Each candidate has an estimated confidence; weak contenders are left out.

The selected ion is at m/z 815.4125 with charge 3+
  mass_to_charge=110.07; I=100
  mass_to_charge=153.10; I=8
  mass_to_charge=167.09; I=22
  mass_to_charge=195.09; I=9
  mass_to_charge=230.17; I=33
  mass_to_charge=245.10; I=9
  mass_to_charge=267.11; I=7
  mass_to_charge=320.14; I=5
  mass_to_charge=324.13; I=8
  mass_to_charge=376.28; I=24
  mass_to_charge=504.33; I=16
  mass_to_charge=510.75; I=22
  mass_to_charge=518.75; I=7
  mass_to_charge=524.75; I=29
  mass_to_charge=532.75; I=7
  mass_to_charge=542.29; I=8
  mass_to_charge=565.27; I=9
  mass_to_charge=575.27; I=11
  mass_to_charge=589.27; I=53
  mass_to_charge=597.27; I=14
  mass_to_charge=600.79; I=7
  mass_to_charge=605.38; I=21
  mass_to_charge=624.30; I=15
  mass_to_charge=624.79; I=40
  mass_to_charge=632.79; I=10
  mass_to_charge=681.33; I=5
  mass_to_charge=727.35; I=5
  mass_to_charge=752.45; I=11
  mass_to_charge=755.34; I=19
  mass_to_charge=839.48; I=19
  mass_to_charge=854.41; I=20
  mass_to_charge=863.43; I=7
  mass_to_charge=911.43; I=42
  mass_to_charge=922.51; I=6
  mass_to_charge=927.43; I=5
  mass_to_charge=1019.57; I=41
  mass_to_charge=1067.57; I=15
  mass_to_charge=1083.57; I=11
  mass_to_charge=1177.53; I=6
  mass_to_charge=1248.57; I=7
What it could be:
  (tmt)-FSC(cam)MVGHEALPM(ox)SFTQK(tmt) | 0.99
Calculated mass: 2443.2104 Da
Precursor error: +2.2 ppm
Intensity explained: 82%
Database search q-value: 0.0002
Observed mass: 2443.216 Da
Order taken from the database: F1-C3, P11-M12
Ion assignments: 110.07 immonium H, 167.09 internal-GH-CO, 195.09 internal-GH, 230.17 tag ion, 245.10 internal-PM(ox), 267.11 internal-HE, 324.13 internal-GHE, 376.28 y1, 504.33 y2, 524.75 b7^2, 542.29 y7^2, 589.27 b8^2, 605.38 y3, 624.30 b3, 624.79 b9^2, 681.33 b10^2, 727.35 a4, 752.45 y4, 755.34 b4, 839.48 y5, 854.41 b5, 911.43 b6, 922.51 y6-CH4SO, 1019.57 y7-CH4SO, 1083.57 y7, 1177.53 b8, 1248.57 b9

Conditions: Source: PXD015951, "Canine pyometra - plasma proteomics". Origin (species): Canis lupus familiaris. Recorded for this sample: material: blood plasma. Protease for the digest: trypsin. Tandem mass spectra were obtained on Q Exactive Plus.